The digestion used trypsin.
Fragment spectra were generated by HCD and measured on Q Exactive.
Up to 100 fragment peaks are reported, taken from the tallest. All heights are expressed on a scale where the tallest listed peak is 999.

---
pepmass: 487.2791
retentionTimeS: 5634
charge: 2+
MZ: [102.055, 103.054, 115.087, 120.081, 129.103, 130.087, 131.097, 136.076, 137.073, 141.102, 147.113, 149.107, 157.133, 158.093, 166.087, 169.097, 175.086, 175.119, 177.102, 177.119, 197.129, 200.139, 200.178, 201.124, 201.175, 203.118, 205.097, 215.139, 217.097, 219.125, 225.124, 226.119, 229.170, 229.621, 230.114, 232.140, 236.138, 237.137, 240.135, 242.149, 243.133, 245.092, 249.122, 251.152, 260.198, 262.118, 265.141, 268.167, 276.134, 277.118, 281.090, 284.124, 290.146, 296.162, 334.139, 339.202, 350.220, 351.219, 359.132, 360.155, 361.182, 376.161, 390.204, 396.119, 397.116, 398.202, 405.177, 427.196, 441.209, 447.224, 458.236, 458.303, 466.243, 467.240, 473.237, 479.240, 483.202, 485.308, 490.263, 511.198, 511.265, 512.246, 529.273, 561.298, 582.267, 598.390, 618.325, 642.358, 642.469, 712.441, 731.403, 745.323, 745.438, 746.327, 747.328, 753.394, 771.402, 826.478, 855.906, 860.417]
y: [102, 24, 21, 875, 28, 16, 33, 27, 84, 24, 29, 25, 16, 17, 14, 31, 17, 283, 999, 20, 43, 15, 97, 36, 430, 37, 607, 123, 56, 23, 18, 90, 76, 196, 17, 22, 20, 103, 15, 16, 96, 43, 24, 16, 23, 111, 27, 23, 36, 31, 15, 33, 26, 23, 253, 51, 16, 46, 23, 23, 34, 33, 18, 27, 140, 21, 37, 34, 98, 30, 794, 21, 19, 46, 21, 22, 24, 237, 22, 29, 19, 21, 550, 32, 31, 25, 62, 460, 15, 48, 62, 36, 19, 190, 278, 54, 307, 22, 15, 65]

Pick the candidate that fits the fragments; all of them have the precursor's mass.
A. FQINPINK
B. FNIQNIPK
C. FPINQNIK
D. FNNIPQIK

FNNIPQIK, choice D.

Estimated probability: 99%
Matched peaks:
- 120.081: imm F
- 485.308: y4
- 262.118: b2
- 712.441: y6
- 245.092: b2-NH3
- 376.161: b3
- 147.113: y1
- 129.103: y1-H2O
- 598.390: y5
- 260.198: y2
- 359.132: b3-NH3
- 826.478: y7
- 130.087: y1-NH3